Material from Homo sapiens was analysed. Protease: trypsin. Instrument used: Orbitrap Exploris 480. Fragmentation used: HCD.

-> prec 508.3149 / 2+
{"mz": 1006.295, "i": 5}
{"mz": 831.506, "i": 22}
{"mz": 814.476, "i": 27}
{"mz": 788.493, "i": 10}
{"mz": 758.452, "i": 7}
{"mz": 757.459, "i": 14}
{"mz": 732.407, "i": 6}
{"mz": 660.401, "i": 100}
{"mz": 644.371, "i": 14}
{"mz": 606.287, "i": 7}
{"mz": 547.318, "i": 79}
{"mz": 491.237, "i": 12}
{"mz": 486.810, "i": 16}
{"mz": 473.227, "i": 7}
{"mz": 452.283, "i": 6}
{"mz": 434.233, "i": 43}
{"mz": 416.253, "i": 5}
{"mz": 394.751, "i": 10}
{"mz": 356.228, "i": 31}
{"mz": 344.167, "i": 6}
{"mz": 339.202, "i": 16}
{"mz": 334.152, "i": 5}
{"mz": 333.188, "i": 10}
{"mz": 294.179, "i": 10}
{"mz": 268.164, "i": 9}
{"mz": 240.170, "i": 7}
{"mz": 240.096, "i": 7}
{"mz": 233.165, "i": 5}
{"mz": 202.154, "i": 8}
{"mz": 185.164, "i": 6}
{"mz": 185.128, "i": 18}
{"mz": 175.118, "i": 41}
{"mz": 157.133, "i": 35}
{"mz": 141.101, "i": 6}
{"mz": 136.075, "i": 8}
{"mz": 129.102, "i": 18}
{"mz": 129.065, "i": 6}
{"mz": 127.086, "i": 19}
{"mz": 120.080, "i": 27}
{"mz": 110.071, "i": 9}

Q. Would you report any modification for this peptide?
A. Affirmative: carbamylation on K3.

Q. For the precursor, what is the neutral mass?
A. 1014.615 Da, i.e. (m/z − 1.00728) × 2.

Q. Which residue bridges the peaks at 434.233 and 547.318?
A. Between the peaks lies a gap of 113.085, matching leucine or isoleucine (L/I), for which the residue mass is 113.084.

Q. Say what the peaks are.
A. {"y1 +R": 175.118, "y3 +TG": 333.188, "y4 +T": 434.233, "y5 +L": 547.318, "y6 +L": 660.401, "y7 +K(carb)": 831.506, "y7²⁺": 416.253, "b2 +AL": 185.128, "b3 +K(carb)": 356.228, "y7-NH3": 814.476, "b3-NH3": 339.202, "b4-NH3": 452.283, "a2": 157.133}

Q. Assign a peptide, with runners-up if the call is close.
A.
1. ALK(carb)LLTTGR [90%]